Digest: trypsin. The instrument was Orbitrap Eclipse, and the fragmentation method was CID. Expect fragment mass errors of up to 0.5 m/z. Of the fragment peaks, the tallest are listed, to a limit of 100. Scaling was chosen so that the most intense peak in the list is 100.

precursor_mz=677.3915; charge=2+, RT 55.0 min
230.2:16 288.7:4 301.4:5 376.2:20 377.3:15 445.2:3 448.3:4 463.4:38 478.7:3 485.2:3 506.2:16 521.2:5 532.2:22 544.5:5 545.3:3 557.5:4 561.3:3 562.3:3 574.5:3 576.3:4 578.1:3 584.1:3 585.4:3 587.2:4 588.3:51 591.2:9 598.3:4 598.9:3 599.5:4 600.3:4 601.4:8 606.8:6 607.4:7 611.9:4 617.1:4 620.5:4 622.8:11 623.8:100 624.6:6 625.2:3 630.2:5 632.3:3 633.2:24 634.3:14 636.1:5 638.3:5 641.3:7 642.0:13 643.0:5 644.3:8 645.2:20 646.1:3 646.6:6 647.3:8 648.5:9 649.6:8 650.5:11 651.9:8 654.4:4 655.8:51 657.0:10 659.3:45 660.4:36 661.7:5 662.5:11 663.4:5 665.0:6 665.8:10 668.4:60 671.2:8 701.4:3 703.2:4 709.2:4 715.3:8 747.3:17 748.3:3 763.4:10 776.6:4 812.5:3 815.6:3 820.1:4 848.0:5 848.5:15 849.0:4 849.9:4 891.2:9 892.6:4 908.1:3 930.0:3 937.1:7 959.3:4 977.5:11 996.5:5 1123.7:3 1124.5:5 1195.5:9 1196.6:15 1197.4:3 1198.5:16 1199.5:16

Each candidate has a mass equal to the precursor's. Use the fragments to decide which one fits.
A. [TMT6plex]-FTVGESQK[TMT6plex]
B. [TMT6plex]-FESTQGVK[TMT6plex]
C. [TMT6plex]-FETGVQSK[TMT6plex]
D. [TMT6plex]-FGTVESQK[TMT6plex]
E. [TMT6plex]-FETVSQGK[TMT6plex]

C
Totals of matched b and y ions: 7 for A, 7 for B, 11 for C, 6 for D and 9 for E.

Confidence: confident, 98%
Interpreted peaks: 376.2 y1, 463.4 y2, 506.2 b2, 591.2 y3, 607.4 b3, 668.4 prec-H2O^2, 747.3 y5, 748.3 y5 M+1, 763.4 b5, 848.5 y6, 977.5 y7